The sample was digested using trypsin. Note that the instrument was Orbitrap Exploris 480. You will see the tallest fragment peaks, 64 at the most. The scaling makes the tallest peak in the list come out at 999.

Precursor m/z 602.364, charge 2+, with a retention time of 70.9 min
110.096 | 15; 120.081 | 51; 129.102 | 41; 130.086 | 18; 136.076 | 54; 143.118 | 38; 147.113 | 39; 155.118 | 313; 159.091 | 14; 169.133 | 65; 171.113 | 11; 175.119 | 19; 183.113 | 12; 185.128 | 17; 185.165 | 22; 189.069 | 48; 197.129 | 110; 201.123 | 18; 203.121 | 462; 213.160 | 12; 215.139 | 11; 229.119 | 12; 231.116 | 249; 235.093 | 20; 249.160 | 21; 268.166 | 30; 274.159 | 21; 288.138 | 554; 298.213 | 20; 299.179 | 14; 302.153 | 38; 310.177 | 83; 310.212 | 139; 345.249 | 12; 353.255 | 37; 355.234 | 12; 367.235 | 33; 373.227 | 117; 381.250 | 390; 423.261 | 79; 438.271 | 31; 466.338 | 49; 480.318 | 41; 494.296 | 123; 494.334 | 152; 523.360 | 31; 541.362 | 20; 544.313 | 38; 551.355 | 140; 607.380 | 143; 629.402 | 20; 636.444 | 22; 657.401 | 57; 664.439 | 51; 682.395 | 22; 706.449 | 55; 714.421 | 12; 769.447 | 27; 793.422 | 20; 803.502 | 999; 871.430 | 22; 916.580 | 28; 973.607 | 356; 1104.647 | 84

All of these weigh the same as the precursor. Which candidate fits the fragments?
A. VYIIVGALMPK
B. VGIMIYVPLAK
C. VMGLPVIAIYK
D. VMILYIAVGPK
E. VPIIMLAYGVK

Final answer: C, VMGLPVIAIYK. Counting the matched b and y ions gives 2 for A, 3 for B, 12 for C, 4 for D and 4 for E.

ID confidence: 0.99
Interpreted peaks: 147.113 = y1, 310.177 = y2, 423.261 = y3, 494.296 = y4, 607.380 = y5, 706.449 = y6, 803.502 = y7, 916.580 = y8, 973.607 = y9, 1104.647 = y10, 231.116 = b2, 288.138 = b3, 129.102 = y1-H2O, 130.086 = y1-NH3, 544.313 = y10-NH3²⁺, 203.121 = a2, 143.118 = GL-CO internal, 169.133 = PV-CO internal, 171.113 = GL internal, 185.128 = IA internal, 185.165 = VI-CO internal, 189.069 = MG internal, 197.129 = PV internal, 213.160 = VI internal, 268.166 = GLP internal, 298.213 = IAI internal, 302.153 = MGL internal, 310.212 = LPV internal, 367.235 = GLPV internal, 381.250 = PVIA internal, 494.334 = PVIAI internal, 657.401 = PVIAIY internal, 136.076 = immonium Y